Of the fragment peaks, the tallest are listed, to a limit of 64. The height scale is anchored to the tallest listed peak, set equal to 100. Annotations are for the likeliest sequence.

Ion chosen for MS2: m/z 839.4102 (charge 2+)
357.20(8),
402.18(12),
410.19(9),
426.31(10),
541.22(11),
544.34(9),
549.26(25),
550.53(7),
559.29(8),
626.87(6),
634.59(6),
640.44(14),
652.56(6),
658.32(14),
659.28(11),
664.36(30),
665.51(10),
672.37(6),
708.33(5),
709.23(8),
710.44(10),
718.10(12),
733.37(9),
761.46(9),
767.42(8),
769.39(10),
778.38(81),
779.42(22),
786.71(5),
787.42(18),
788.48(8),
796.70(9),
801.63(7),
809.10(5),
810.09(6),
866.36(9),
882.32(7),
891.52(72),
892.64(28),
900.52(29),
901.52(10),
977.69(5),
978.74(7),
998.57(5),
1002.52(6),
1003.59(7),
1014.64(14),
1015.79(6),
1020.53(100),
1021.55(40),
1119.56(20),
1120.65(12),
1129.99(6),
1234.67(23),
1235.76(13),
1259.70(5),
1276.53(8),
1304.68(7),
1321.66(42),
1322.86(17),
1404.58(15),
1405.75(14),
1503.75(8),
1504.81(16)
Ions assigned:
  357.20 b4+
  402.18 y3+
  426.31 b5-H2O+
  541.22 b6-H2O+
  549.26 y4+
  559.29 b6+
  658.32 b7+
  664.36 y5+
  665.51 y5+ isotope
  718.10 y12++
  761.46 y6-NH3+
  769.39 b8-H2O+
  778.38 y6+
  779.42 y6+ isotope
  787.42 b8+
  788.48 b8+ isotope
  882.32 b9-H2O+
  891.52 y7+
  892.64 y7+ isotope
  900.52 b9+
  901.52 b9+ isotope
  1002.52 y8-H2O+
  1003.59 y8-NH3+
  1020.53 y8+
  1021.55 y8+ isotope
  1119.56 y9+
  1120.65 y9+ isotope
  1234.67 y10+
  1235.76 y10+ isotope
  1259.70 b12-NH3+
  1276.53 b12+
  1304.68 y11-NH3+
  1321.66 y11+
  1322.86 y11+ isotope
  1404.58 b13+
  1405.75 b13+ isotope
  1503.75 b14+
Likeliest peptide: DGALSDVELNDFQVR (near certain, 99%)
PTMs: none | Intensity explained: 78% | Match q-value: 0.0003 | Observed mass: 1676.806 Da

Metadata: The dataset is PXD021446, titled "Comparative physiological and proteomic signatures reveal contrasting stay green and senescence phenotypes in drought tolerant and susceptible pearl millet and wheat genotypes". The study covers Triticum aestivum and [Pennisetum] glaucum subsp. monodii. Conditions of this sample: extract: total protein, SDS-PAGE pre-fractionated, in-gel tryptic digest. The protease here was trypsin. Tandem mass spectra were obtained on LTQ Orbitrap Elite by means of CID fragmentation. Expect fragment mass errors of up to 0.5 m/z.